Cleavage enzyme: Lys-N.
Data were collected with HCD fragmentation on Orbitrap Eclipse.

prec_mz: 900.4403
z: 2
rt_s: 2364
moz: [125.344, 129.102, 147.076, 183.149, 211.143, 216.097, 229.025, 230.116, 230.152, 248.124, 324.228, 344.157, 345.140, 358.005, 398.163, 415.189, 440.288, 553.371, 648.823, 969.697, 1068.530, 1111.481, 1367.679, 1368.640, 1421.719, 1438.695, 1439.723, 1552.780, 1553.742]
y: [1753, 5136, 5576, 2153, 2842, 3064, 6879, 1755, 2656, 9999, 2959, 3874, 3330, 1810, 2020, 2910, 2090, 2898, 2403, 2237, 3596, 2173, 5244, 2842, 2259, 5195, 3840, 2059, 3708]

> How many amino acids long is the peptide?
16 residues.

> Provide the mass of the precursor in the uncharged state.
Mass (neutral) 1798.866 Da, computed as (m/z − 1.00728) × 2.

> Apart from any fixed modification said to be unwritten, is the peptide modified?
No modifications to list.

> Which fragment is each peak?
147.076 y(1), 248.124 y(2), 230.152 b(2), 440.288 b(4), 553.371 b(5), 648.823 b(11)++, 1367.679 b(12), 230.116 y(2)-H2O, 344.157 y(3)-H2O, 345.140 y(3)-NH3, 415.189 y(4)-H2O, 183.149 internal PI-CO, 211.143 internal PI, 216.097 internal NT, 324.228 internal PII

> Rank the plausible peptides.
1. KTPIIEEEQNNAANTQ (prob. 99%)

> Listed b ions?
b2, b4, b5, b11 and b12.